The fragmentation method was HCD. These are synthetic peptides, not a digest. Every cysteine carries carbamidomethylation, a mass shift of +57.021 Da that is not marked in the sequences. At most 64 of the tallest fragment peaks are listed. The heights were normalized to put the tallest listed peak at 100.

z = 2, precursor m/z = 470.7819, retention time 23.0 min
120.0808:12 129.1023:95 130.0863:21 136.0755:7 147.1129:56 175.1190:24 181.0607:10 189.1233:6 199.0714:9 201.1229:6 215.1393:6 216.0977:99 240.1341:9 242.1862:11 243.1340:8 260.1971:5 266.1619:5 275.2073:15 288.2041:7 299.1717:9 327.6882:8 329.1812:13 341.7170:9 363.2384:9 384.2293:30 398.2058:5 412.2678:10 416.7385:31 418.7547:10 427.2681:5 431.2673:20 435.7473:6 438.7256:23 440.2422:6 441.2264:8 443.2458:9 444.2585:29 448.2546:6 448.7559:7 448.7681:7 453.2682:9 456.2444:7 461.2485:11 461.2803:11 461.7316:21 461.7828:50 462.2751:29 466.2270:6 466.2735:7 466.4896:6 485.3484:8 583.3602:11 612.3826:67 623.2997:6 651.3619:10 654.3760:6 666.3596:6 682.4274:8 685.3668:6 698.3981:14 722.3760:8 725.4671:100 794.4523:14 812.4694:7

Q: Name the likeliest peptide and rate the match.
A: SQISLHKK [99%]

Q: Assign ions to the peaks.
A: 725.4671: y6, 216.0977: b2, 129.1023: y1-H2O, 612.3826: y5, 147.1129: y1, 461.7828: prec-H2O++, 462.2751: prec-NH3++, 130.0863: y1-NH3, 275.2073: y2, 794.4523: b7, 329.1812: b3, 418.7547: y7-NH3++, 412.2678: y3, 363.2384: y6++, 199.0714: b2-NH3, 666.3596: b6, 201.1229: int. IS, 266.1619: int. HK, 398.2058: b4-H2O, 427.2681: y7++